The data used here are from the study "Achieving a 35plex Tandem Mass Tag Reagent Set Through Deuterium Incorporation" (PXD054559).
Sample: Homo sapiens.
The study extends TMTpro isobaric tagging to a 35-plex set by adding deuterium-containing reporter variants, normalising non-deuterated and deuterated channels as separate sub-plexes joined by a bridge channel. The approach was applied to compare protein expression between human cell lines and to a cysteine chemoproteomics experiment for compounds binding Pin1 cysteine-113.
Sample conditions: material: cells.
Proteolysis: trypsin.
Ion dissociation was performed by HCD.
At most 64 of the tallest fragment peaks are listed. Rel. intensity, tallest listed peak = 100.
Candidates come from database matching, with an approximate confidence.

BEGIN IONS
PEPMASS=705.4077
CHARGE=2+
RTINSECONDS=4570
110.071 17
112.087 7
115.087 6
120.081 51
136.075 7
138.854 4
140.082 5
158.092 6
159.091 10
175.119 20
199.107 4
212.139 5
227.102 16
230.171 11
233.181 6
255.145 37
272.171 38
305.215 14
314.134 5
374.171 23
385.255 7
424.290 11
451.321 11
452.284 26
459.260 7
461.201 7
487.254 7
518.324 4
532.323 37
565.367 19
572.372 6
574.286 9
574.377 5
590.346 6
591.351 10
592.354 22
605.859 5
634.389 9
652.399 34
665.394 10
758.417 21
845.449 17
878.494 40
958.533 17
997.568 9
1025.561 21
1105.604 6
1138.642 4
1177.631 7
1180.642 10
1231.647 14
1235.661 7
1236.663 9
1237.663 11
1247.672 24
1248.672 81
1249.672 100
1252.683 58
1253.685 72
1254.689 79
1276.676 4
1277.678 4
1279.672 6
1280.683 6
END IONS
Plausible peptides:
- (tmtpro)-FLSPEFIPR, probability 99%
Monoisotopic mass: 1408.8039 Da; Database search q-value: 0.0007; Protein: Large ribosomal subunit protein bL19m (MRPL19, P49406); Protein's organism: Homo sapiens; Order not fixed by the main ion series: P4-E5
Assigned peaks: 175.119 = y1; 272.171 = y2; 385.255 = y3; 532.323 = y4; 758.417 = y6; 845.449 = y7; 958.533 = y8; 452.284 = b1; 565.367 = b2; 652.399 = b3; 878.494 = b5; 1025.561 = b6; 1138.642 = b7; 158.092 = y1-NH3; 255.145 = y2-NH3; 634.389 = b3-H2O; 424.290 = a1; 997.568 = a6; 314.134 = int. SPE; 374.171 = int. PEF; 461.201 = int. SPEF; 487.254 = int. PEFI; 112.087 = R-NH3 immonium; 120.081 = F immonium; 305.215 = intact tag